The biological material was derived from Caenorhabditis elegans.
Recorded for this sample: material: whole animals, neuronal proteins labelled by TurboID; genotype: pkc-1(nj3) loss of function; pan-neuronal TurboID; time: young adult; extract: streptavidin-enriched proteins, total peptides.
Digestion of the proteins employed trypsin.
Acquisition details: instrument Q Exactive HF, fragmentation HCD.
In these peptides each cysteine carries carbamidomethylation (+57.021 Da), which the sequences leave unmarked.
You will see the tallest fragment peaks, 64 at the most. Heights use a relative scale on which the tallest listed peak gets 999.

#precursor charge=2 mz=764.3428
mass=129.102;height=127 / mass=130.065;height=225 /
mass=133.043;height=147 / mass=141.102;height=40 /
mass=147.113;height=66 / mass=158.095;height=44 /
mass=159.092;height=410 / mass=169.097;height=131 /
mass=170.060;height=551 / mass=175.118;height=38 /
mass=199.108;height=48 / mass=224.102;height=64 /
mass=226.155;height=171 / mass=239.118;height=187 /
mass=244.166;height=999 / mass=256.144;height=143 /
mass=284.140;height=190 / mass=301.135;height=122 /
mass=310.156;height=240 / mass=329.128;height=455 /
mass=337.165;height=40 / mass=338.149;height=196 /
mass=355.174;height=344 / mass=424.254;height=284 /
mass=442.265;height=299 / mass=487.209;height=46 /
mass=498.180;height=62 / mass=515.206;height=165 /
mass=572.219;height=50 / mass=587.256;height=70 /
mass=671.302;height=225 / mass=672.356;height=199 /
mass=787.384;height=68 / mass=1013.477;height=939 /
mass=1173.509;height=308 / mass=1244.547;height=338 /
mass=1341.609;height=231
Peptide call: WPACPEDTEPTPK (confident)
Mods: only the fixed ones; Calculated mass: 1526.6711 Da; Explained intensity: 79%; Bonds covered: 9 of 12; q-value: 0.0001; Protein: Cathepsin B-like cysteine proteinase 5 (cpr-5, P43509); Residues: 200-212; Organism: Caenorhabditis elegans; Order not shown by the fragments: P5-E6, T8-E9, P10-T11
Fragment annotation:
| m/z | ion |
|---|---|
| 129.102 | y1-H2O |
| 133.043 | imm(C(cam)) |
| 141.102 | PA-CO internal |
| 147.113 | y1 |
| 159.092 | imm(W) |
| 169.097 | PA internal |
| 199.108 | PT internal |
| 226.155 | y2-H2O |
| 244.166 | y2 |
| 256.144 | a2 |
| 284.140 | b2 |
| 329.128 | PAC internal |
| 337.165 | b3-H2O |
| 355.174 | b3 |
| 424.254 | y4-H2O |
| 442.265 | y4 |
| 487.209 | a4 |
| 515.206 | b4 |
| 572.219 | PEDTE internal |
| 587.256 | y10(2+) |
| 671.302 | y12(2+) |
| 672.356 | y6 |
| 787.384 | y7 |
| 1013.477 | y9 |
| 1173.509 | y10 |
| 1244.547 | y11 |
| 1341.609 | y12 |